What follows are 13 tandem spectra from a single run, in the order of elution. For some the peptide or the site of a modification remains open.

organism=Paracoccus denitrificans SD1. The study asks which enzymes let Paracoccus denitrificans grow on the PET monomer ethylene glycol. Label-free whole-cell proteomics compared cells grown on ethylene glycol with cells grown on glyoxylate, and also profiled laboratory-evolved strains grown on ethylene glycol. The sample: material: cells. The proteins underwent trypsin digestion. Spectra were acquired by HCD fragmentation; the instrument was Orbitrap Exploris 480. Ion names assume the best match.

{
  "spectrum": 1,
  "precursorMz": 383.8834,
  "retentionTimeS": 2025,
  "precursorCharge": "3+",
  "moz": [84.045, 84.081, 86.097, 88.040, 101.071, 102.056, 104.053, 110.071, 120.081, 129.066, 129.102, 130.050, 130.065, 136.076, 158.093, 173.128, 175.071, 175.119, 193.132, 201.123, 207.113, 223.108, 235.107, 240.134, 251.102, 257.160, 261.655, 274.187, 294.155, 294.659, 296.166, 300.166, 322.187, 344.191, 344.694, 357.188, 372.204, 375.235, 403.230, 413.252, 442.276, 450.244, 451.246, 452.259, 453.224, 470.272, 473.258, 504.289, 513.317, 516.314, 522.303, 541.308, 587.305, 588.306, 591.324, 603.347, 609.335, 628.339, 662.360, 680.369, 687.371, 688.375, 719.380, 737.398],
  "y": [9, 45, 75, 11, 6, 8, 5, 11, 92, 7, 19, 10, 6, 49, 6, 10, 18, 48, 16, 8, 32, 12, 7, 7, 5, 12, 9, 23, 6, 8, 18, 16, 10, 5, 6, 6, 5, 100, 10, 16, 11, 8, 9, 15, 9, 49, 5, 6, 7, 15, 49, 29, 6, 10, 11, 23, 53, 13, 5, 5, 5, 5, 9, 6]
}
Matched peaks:
175.12,y1+ +R
274.19,y2+ +V
375.24,y3+ +T
522.30,y4+ +F
261.66,y4++
609.34,y5+ +S
680.37,y6+ +A
737.40,y7+ +G
300.17,b4+
413.25,b5+ +I
470.27,b6+ +G
541.31,b7+ +A
628.34,b8+ +S
158.09,y1-NH3+
257.16,y2-NH3+
504.29,y4-H2O+
591.32,y5-H2O+
296.17,y5-H2O++
662.36,y6-H2O+
719.38,y7-H2O+
452.26,b6-H2O+
442.28,a6+
513.32,a7+
101.07,int. GA-CO
129.07,int. GA
173.13,int. TV-CO
201.12,int. TV
207.11,int. SF-CO
235.11,int. SF
84.08,immonium K-NH3
86.10,immonium L/I
120.08,immonium F
Candidates, best first:
  KGGGIGASFTVR (almost certain, 99%)

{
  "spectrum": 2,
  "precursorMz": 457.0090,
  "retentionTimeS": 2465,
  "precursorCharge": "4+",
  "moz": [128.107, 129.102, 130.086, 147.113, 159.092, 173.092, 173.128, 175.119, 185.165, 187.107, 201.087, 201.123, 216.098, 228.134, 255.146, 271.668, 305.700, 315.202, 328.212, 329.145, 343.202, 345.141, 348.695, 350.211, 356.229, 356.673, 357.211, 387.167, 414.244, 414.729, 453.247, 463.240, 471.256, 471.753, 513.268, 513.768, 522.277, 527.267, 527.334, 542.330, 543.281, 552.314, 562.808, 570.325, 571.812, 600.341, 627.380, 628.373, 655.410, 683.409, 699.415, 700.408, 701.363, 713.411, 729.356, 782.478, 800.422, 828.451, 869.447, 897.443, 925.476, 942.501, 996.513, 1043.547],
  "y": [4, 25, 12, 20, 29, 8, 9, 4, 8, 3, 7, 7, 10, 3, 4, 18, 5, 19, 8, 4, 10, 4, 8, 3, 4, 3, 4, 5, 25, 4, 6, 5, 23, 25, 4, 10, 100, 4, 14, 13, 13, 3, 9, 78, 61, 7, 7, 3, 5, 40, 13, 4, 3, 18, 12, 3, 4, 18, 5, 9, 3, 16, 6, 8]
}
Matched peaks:
147.11,y1+ +K
315.20,y3+ +PA
600.34,y5+ +RE
699.42,y6+ +V
350.21,y6++
828.45,y7+ +E
414.73,y7++
942.50,y8+ +N
471.75,y8++
1043.55,y9+ +T
522.28,y9++
571.81,y10++ +V
228.13,b3+ +GGI
356.23,b4+ +K
471.26,b5+ +D
570.33,b6+ +V
683.41,b7+ +L
782.48,b8+ +V
129.10,y1-H2O+
130.09,y1-NH3+
201.12,y2-NH3+
925.48,y8-NH3+
463.24,y8-NH3++
513.27,y9-H2O++
513.77,y9-NH3++
562.81,y10-H2O++
453.25,b5-H2O+
552.31,b6-H2O+
542.33,a6+
655.41,a7+
216.10,int. TN
345.14,int. TNE
357.21,int. IKD
Candidates, best first:
  GGIKDVLVTNEVREPAK (almost certain, 99%)

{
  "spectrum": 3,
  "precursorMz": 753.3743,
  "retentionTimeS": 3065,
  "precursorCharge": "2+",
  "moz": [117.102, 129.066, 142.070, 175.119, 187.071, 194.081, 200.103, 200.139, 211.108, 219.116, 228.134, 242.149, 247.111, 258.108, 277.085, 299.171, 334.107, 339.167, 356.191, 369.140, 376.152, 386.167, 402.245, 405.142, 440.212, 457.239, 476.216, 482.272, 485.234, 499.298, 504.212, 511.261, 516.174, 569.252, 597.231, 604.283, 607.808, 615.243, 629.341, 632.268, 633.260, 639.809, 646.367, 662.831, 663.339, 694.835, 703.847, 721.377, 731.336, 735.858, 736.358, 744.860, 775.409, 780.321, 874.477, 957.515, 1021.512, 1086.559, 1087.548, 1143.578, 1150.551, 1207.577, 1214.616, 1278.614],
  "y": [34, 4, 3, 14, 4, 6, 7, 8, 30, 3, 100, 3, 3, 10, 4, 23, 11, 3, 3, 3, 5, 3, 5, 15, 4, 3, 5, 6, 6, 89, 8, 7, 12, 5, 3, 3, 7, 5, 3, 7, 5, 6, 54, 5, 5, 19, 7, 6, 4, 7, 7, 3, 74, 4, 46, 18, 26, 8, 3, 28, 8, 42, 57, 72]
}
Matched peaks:
175.12,y1+ +R
402.25,y4+ +GGI
499.30,y5+ +P
646.37,y6+ +F
775.41,y7+ +E
874.48,y8+ +V
1021.51,y9+ +M[Oxidation]
511.26,y9++
1150.55,y10+ +E
1207.58,y11+ +G
1278.61,y12+ +A
639.81,y12++
228.13,b2+ +VQ
299.17,b3+ +A
356.19,b4+ +G
485.23,b5+ +E
632.27,b6+ +M[Oxidation]
731.34,b7+ +V
482.27,y5-NH3+
629.34,y6-NH3+
957.52,y9-CH4SO+
1086.56,y10-CH4SO+
1143.58,y11-CH4SO+
1214.62,y12-CH4SO+
607.81,y12-CH4SO++
694.84,y13-H2O++
211.11,b2-NH3+
339.17,b4-NH3+
615.24,b6-NH3+
200.14,a2+
457.24,a5+
721.38,precursor-CH4SO++
744.86,precursor-NH3++
129.07,int. AG
187.07,int. GE
200.10,int. QA
219.12,int. M[Oxidation]V-CO
247.11,int. M[Oxidation]V
258.11,int. AGE
277.09,int. EM[Oxidation]
334.11,int. GEM[Oxidation]
376.15,int. EM[Oxidation]V
386.17,int. QAGE
405.14,int. AGEM[Oxidation]
Candidates, best first:
  VQAGEM[Oxidation]VEFPGGIR (almost certain, 99%)

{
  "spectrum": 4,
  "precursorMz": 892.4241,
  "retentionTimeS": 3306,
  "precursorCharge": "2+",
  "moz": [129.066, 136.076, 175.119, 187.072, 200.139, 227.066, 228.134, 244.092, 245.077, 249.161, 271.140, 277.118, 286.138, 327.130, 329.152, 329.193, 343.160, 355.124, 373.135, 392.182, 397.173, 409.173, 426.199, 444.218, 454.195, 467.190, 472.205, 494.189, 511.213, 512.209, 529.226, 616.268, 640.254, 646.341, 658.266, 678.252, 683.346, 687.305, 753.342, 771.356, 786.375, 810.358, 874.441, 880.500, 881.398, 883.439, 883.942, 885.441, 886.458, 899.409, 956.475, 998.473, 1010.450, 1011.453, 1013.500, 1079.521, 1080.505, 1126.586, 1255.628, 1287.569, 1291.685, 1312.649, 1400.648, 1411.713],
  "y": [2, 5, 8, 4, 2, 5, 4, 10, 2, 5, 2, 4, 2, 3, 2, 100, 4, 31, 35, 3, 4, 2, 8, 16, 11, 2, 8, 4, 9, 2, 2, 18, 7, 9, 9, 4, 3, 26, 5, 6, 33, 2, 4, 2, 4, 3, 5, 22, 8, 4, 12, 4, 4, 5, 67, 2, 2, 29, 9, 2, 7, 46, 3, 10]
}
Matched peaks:
175.12,y1+ +R
329.19,y3+ +PG
444.22,y4+ +D
616.27,y6+ +GD
687.31,y7+ +A
786.38,y8+ +V
885.44,y9+ +V
956.48,y10+ +A
1013.50,y11+ +G
1126.59,y12+ +L
1255.63,y13+ +E
1312.65,y14+ +G
1411.71,y15+ +V
245.08,b2+ +ED
373.14,b3+ +Q
472.21,b4+ +V
529.23,b5+ +G
658.27,b6+ +E
771.36,b7+ +L
899.41,b9+ +GA
998.47,b10+ +V
227.07,b2-H2O+
355.12,b3-H2O+
454.20,b4-H2O+
511.21,b5-H2O+
640.25,b6-H2O+
753.34,b7-H2O+
810.36,b8-H2O+
881.40,b9-H2O+
129.07,int. GA
187.07,int. GE
200.14,int. QV-CO
228.13,int. QV
244.09,int. DQ
286.14,int. VGE
343.16,int. DQV
Candidates, best first:
  EDQVGELGAVVAGDDPGR (almost certain, 99%)

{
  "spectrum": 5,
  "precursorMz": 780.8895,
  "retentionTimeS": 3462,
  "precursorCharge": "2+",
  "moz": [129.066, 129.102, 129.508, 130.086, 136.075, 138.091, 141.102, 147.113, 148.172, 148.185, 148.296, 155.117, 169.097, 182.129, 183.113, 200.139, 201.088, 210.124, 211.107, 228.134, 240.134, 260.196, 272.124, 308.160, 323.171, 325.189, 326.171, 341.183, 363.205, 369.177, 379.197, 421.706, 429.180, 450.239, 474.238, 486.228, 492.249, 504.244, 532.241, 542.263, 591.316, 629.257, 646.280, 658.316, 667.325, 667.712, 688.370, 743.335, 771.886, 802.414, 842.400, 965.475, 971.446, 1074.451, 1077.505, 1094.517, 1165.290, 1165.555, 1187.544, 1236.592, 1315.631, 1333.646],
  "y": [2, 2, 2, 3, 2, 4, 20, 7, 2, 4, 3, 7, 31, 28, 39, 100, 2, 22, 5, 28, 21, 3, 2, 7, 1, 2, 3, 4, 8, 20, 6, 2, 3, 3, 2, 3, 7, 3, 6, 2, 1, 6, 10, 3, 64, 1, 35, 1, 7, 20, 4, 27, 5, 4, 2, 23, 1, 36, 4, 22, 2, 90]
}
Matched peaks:
147.11,y1+ +K
260.20,y2+ +I
363.21,y3+ +C
492.25,y4+ +E
591.32,y5+ +V
688.37,y6+ +P
802.41,y7+ +N
965.48,y8+ +Y
1094.52,y9+ +E
1165.56,y10+ +A
1236.59,y11+ +A
1333.65,y12+ +P
667.33,y12++
228.13,b2+ +QV
325.19,b3+ +P
129.10,y1-H2O+
130.09,y1-NH3+
474.24,y4-H2O+
1315.63,y12-H2O+
658.32,y12-H2O++
210.12,b2-H2O+
211.11,b2-NH3+
308.16,b3-NH3+
379.20,b4-NH3+
450.24,b5-NH3+
200.14,a2+
771.89,precursor-H2O++
141.10,int. PA-CO
169.10,int. PA
201.09,int. AE
240.13,int. PAA
272.12,int. AAE
326.17,int. PVE
369.18,int. PAAE
429.18,int. PVEC
532.24,int. PAAEY
542.26,int. PVECI
646.28,int. PAAEYN
136.08,immonium Y
Candidates, best first:
  QVPAAEYNPVECIK (highly likely, 90%)

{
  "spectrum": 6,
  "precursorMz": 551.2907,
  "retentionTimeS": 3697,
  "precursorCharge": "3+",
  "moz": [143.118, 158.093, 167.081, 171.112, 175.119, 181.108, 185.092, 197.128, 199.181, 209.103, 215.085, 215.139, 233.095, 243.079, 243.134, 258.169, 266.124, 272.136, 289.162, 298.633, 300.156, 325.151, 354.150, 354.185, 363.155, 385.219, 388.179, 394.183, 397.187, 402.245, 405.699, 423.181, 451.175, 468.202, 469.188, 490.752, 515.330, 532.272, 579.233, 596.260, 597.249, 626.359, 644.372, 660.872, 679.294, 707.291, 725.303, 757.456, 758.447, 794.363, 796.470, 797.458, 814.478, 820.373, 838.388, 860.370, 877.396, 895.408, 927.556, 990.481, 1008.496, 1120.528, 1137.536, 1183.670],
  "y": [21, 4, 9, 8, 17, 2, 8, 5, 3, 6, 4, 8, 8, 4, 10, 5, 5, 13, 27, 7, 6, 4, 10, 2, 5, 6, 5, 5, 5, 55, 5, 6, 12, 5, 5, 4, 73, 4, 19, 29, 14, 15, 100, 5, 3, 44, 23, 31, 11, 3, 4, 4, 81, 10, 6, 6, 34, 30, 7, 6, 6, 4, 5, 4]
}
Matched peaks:
175.12,y1+ +R
402.25,y4+ +GVA
515.33,y5+ +L
258.17,y5++
644.37,y6+ +E
757.46,y7+ +L
266.12,b2+ +QH
895.41,b7+
1137.54,b9+ +LE
158.09,y1-NH3+
385.22,y4-NH3+
626.36,y6-H2O+
532.27,b4-H2O+
877.40,b7-H2O+
990.48,b8-H2O+
143.12,int. LG-CO
171.11,int. LG
215.14,int. EL-CO
243.13,int. EL
300.16,int. ELG
Candidates, best first:
  QHRQESELELGVAR (about even, 55%)
  QHRQESEELLGVAR (less likely, 20%)

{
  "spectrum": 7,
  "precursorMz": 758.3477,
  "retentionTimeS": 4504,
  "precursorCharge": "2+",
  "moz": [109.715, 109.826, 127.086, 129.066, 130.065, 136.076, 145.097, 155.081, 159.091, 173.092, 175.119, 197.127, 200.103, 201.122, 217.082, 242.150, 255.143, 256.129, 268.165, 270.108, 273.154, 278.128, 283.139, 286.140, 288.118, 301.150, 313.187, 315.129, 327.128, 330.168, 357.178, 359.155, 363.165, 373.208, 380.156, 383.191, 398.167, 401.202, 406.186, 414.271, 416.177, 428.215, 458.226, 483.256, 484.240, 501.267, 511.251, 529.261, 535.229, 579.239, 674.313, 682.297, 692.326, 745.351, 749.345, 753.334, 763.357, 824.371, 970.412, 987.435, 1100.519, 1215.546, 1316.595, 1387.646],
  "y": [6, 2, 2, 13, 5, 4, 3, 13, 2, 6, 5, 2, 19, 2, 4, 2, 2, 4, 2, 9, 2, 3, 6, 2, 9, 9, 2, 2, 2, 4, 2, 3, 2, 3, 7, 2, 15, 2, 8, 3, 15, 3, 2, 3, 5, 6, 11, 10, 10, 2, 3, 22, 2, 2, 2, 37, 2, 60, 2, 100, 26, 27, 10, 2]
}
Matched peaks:
175.12,y1+ +R
278.13,y2+ +C
406.19,y3+ +Q
535.23,y4+ +E
682.30,y5+ +F
753.33,y6+ +A
824.37,y7+ +A
987.44,y8+ +Y
1100.52,y9+ +I
1215.55,y10+ +D
1316.60,y11+ +T
129.07,b2+ +GA
200.10,b3+ +A
301.15,b4+ +T
416.18,b5+ +D
529.26,b6+ +I
692.33,b7+ +Y
763.36,b8+ +A
970.41,y8-NH3+
283.14,b4-H2O+
398.17,b5-H2O+
511.25,b6-H2O+
674.31,b7-H2O+
745.35,b8-H2O+
273.15,a4+
501.27,a6+
749.35,precursor-H2O++
145.10,int. AT-CO
155.08,int. AT-H2O
173.09,int. AT
217.08,int. TD
270.11,int. ATD-H2O
288.12,int. ATD
330.17,int. TDI
359.16,int. AATD
401.20,int. ATDI
136.08,immonium Y
Candidates, best first:
  GAATDIYAAFEQCR (highly likely, 90%)

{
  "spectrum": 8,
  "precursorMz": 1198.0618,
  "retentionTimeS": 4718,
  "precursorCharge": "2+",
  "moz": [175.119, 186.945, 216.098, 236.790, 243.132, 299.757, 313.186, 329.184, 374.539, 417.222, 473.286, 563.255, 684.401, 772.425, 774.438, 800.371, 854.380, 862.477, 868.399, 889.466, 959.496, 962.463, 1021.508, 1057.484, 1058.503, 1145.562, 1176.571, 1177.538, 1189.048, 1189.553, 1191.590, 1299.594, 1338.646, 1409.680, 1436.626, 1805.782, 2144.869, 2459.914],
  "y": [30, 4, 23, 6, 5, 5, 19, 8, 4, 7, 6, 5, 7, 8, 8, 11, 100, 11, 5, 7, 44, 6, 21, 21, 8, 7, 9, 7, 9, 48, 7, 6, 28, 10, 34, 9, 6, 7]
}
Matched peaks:
175.12,y1+ +R
417.22,y4+ +GQG
800.37,y7+ +GYY
1057.48,y9+ +AW
1436.63,y12+ +YSE
854.38,y14++ +RD
313.19,b3+ +VVN
959.50,b8+
1338.65,b11+ +YSE
1409.68,b12+ +A
563.26,y5-NH3+
1191.59,b10-H2O+
1189.05,precursor-H2O++
1189.55,precursor-NH3++
Candidates, best first:
  VVNLFDRDYSEAWGYYGQGR (highly likely, 90%)

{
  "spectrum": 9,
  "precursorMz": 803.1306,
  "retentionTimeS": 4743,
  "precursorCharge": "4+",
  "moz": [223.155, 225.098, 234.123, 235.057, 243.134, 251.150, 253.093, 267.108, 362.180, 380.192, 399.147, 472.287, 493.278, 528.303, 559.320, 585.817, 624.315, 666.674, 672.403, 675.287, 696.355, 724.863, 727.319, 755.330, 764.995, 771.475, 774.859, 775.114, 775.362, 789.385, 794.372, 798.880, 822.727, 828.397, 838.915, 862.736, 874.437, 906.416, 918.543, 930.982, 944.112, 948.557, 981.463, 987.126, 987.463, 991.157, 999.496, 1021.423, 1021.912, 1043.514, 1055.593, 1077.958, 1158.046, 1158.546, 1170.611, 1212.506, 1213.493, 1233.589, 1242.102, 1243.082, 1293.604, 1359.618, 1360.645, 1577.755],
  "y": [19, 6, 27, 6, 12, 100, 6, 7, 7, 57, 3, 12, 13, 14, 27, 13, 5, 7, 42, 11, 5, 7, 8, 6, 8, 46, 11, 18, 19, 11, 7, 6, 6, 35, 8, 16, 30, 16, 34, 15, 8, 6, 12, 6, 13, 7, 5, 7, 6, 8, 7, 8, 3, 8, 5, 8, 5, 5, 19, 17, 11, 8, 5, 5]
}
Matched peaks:
472.29,y4+
559.32,y5+ +S
672.40,y6+ +L
771.48,y7+ +V
918.54,y8+ +F
1055.59,y9+ +H
528.30,y9++
1170.61,y10+ +D
585.82,y10++
724.86,y12++ +YD
1577.76,y13+ +E
789.39,y13++
838.92,y14++ +V
874.44,y15++ +A
930.98,y16++ +L
999.50,y17++ +H
666.67,y17+++
1158.05,y20++ +DDS
1242.10,y22++ +PA
828.40,y22+++
1293.60,y23++ +C
862.74,y23+++
906.42,y24+++ +M
944.11,y25+++ +I
987.13,y26+++ +E
774.86,y27++++ +H
251.15,b2+ +LH
380.19,b3+ +E
493.28,b4+ +I
624.32,b5+ +M
727.32,b6+ +C
1212.51,b11+
675.29,b12++ +H
1077.96,b19++
1233.59,y22-NH3++
362.18,b3-H2O+
223.16,a2+
798.88,precursor-NH3++++
225.10,int. SH
235.06,int. MC
243.13,int. EI
253.09,int. DH
267.11,int. HE
775.11,y27++++ M+1
775.36,y27++++ M+2
987.46,y26+++ M+1
1158.55,y20++ M+1
Candidates, best first:
  LHEIMCPADDSHLAVEYDDHFVLSPSIR (highly likely, 90%)

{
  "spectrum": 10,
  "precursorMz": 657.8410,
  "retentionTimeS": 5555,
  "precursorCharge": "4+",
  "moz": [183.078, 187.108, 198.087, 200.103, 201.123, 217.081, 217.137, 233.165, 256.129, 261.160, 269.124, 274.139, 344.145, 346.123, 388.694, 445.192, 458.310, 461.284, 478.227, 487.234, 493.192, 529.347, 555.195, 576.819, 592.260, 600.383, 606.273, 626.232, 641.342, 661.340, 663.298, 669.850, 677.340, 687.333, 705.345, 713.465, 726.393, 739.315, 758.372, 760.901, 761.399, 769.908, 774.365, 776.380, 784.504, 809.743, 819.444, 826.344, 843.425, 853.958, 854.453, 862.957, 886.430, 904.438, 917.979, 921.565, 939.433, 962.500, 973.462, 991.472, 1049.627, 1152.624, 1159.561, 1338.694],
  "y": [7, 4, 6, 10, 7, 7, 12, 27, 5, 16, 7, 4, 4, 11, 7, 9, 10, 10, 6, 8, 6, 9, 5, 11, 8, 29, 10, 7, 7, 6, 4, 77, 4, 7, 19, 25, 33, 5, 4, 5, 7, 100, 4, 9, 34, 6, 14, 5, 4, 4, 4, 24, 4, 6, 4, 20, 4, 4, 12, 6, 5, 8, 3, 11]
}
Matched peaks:
458.31,y4+
529.35,y5+ +A
600.38,y6+ +A
713.47,y7+ +I
784.50,y8+ +A
921.57,y9+ +H
461.28,y9++
1049.63,y10+ +Q
1152.62,y11+ +C
576.82,y11++
641.34,y12++ +E
1338.69,y13+ +G
669.85,y13++
726.39,y14++ +I
769.91,y15++ +S
819.44,y16++ +V
862.96,y17++ +S
962.50,y19++ +AQ
261.16,b2+ +IF
606.27,b5+ +TDE
705.35,b6+ +V
776.38,b7+ +A
904.44,b8+ +Q
991.47,b9+ +S
661.34,y13-NH3++
760.90,y15-H2O++
761.40,y15-NH3++
853.96,y17-H2O++
854.45,y17-NH3++
917.98,y18-H2O++
687.33,b6-H2O+
758.37,b7-H2O+
886.43,b8-H2O+
973.46,b9-H2O+
1159.56,b11-H2O+
233.17,a2+
187.11,int. SV
200.10,int. AQ
201.12,int. SI
217.08,int. TD
256.13,int. SVS-H2O
274.14,int. SVS
344.15,int. DEV
346.12,int. TDE
445.19,int. TDEV
493.19,int. FTDE
Candidates, best first:
  IFTDEVAQSVSIGECQHAIAAGLIR (highly likely, 90%)

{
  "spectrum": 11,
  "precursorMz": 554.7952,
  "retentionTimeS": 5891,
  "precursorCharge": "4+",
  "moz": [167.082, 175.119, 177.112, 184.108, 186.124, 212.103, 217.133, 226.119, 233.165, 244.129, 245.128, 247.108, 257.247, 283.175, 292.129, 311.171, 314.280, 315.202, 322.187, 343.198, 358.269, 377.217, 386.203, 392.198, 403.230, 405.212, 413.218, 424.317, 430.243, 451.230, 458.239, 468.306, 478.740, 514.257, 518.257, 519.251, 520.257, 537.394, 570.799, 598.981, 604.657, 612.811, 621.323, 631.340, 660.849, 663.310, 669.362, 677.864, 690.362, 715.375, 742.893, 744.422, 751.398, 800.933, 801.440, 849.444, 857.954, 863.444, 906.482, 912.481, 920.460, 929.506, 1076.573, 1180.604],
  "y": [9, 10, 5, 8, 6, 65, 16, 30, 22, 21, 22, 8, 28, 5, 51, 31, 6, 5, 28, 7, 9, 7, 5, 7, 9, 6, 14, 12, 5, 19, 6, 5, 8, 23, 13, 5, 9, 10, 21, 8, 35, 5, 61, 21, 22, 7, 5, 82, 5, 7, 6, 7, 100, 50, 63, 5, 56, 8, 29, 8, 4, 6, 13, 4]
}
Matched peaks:
175.12,y1+ +R
322.19,y2+ +F
451.23,y3+ +E
226.12,y3++
663.31,y5+ +PD
478.74,y7++ +HR
514.26,y8++ +A
570.80,y9++ +L
621.32,y10++ +T
677.86,y11++ +L
751.40,y12++ +F
800.93,y13++ +V
857.95,y14++ +N
906.48,y15++ +P
604.66,y15+++
292.13,b3+ +SGF
405.21,b4+ +I
715.38,b7+ +PNV
1076.57,b10+ +FLT
612.81,y10-NH3++
849.44,y14-NH3++
377.22,a4+
184.11,int. PN-CO
212.10,int. PN
311.17,int. PNV
458.24,int. PNVF
801.44,y13++ M+1
Candidates, best first:
  SGFIPNVFLTLAHRPDEFR (almost certain, 99%)
Looks chimeric with: GSVVPFFQGLIDQGAK [z=3] - b3+ 244.13, b4+ 343.20, y4+ 403.23, y5+ 518.26, y6+ 631.34, y7+ 744.42, y9+ 929.51

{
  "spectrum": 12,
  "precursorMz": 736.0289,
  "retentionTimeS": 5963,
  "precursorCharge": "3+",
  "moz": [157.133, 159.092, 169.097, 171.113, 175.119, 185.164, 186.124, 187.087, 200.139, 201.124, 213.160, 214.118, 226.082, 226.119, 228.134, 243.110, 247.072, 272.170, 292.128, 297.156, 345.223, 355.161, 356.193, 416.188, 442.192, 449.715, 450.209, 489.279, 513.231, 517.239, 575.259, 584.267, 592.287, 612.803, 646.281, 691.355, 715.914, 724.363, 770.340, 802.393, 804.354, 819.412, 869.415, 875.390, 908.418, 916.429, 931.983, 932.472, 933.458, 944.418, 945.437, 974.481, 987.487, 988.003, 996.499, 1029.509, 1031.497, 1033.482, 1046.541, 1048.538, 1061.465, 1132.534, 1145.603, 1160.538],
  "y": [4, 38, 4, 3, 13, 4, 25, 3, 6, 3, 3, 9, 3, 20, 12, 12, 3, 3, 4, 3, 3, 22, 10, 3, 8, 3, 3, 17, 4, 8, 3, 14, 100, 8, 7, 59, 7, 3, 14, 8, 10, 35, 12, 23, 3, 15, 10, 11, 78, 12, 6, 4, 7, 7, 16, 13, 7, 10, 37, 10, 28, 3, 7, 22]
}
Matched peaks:
175.12,y1+ +R
345.22,y3+ +GL
489.28,y5+ +GS
592.29,y6+ +C
691.36,y7+ +V
819.41,y8+ +Q
933.46,y9+ +N
1046.54,y10+ +I
1145.60,y11+ +V
292.13,b3+ +AGY
517.24,b5+ +PQ
646.28,b6+ +E
804.35,b8+ +SA
875.39,b9+ +A
1061.47,b10+ +W
1160.54,b11+ +V
575.26,y6-NH3+
802.39,y8-NH3+
916.43,y9-NH3+
1029.51,y10-NH3+
171.11,int. GL
185.16,int. VI-CO
200.14,int. IN-CO
213.16,int. VI
226.12,int. PQ
228.13,int. IN
243.11,int. NQ
355.16,int. PQE
356.19,int. INQ
442.19,int. PQES
513.23,int. PQESA
584.27,int. PQESAA
159.09,immonium W
Candidates, best first:
  AGYPQESAAWVINQVCGSGLR (highly likely, 90%)

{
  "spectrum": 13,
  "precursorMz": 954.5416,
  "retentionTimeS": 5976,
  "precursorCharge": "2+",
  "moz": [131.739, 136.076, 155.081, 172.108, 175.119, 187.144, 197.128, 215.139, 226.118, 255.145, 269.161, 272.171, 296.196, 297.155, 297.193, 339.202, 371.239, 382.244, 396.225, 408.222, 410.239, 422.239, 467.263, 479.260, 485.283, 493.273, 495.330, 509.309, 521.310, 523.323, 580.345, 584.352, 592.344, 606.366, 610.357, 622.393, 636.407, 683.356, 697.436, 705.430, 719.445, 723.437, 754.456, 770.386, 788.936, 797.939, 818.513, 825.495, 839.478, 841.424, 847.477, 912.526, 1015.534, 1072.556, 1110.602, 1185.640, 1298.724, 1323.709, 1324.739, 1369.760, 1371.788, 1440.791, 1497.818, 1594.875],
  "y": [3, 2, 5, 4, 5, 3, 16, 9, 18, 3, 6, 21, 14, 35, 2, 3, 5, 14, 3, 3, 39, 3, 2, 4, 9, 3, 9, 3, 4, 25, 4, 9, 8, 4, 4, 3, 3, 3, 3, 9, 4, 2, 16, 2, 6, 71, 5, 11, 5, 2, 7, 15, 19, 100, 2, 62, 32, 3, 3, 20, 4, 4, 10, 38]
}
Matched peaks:
175.12,y1+ +R
272.17,y2+ +P
371.24,y3+ +V
485.28,y4+ +N
584.35,y5+ +V
697.44,y6+ +L
754.46,y7+ +G
825.50,y8+ +A
912.53,y9+ +S
1015.53,y10+ +C
1072.56,y11+ +G
1185.64,y12+ +L
1298.72,y13+ +L
1369.76,y14+ +A
1440.79,y15+ +A
1497.82,y16+ +G
1594.88,y17+ +P
797.94,y17++
847.48,y18++ +V
215.14,b2+ +LT
610.36,b7+
723.44,b8+ +L
1324.74,b15+
255.15,y2-NH3+
788.94,y17-H2O++
197.13,b2-H2O+
296.20,b3-H2O+
521.31,b6-H2O+
592.34,b7-H2O+
705.43,b8-H2O+
818.51,b9-H2O+
187.14,a2+
155.08,int. PG
226.12,int. PGA
297.16,int. PGAA
410.24,int. VNVP
523.32,int. PGAALL
Candidates, best first:
  LTVPGAALLGCSAGLVNVPR (highly likely, 90%)